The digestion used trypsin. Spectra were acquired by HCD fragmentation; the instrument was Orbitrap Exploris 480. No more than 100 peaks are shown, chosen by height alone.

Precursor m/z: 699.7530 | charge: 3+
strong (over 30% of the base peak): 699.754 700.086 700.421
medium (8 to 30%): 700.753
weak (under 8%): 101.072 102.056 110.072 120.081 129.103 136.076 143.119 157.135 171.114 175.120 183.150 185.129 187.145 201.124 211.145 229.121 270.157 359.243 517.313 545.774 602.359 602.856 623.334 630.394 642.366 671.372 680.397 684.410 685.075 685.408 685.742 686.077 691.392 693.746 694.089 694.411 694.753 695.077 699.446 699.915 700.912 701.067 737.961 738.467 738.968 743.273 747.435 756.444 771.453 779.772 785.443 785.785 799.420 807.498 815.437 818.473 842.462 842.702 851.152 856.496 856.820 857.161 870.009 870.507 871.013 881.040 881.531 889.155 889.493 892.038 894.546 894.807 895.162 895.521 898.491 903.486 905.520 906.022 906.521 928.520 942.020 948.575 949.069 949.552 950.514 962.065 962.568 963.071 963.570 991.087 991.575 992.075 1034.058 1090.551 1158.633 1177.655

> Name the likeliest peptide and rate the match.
{"VGYFRPITLRPLPVEAIR": "99%"}

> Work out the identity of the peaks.
imm(E) (102.06); imm(F) (120.08); a2 (129.10); imm(Y) (136.08); y1 (175.12); y3 (359.24); y9-NH3++ (517.31); b10++ (602.36); b10++ iso1 (602.86); b5 (623.33); b11-NH3++ (642.37); y6 (684.41); p-H2O+++ (693.75); p-NH3+++ (694.09); p+++ (699.75); p+++ iso1 (700.09); p+++ iso2 (700.42); p+++ iso3 (700.75); y13++ (737.96); y13++ iso1 (738.47); y13++ iso2 (738.97); b13-NH3++ (747.44); y14-NH3++ (807.50); b15++ (870.01); b15++ iso1 (870.51); b15++ iso2 (871.01); y15-NH3++ (881.04); y8 (894.55); b16++ (905.52); b16++ iso1 (906.02); b16++ iso2 (906.52); b17++ (962.07); y16-NH3++ (962.57); y16-NH3++ iso1 (963.07); y16-NH3++ iso2 (963.57); y17-NH3++ (991.09)